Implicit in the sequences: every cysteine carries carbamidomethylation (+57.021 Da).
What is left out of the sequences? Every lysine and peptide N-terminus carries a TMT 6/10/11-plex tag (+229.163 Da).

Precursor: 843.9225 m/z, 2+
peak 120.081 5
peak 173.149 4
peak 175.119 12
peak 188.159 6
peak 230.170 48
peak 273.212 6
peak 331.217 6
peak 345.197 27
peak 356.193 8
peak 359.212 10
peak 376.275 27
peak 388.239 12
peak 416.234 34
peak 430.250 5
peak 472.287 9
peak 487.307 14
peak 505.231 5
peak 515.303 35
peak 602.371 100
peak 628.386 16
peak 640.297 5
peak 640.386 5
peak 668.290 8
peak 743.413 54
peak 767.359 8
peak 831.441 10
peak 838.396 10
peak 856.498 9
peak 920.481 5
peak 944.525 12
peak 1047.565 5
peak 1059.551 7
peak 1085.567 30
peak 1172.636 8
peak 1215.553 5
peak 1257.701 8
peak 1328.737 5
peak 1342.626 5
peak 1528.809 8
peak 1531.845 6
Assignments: y1 +R at 175.119 | y4 +VPT at 472.287 | y8 at 920.481 | b1 +D at 345.197 | b2 +C at 505.231 | b3 +Y at 668.290 | b4 +V at 767.359 | b5 +A at 838.396 | b8 +FTE at 1215.553 | y3-17 at 356.193 | y7-18 at 831.441 | a3 at 640.297 | immonium F at 120.081 | whole tag at 230.170
Top hit: DCYVAFTEVPTR
Chance of being right: 99%
Could also be: none
PTMs: only the fixed ones
Mass error: +1.1 ppm
Explained intensity: 27%
Cleavages seen: 7 of 11
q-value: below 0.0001
Species: Drosophila melanogaster
Order taken from the database: F6-E8, V9-T11

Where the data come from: The sample under study is from Drosophila melanogaster. The sample: material: embryos; time: 18-24 h after egg laying; extract: anti-HA immunoprecipitation; mixed conditions: BRWD3-HA IP and Oregon-R control IP, 3 replicates each. Protein cleavage by trypsin. Instrument = Orbitrap Fusion; fragmentation = HCD.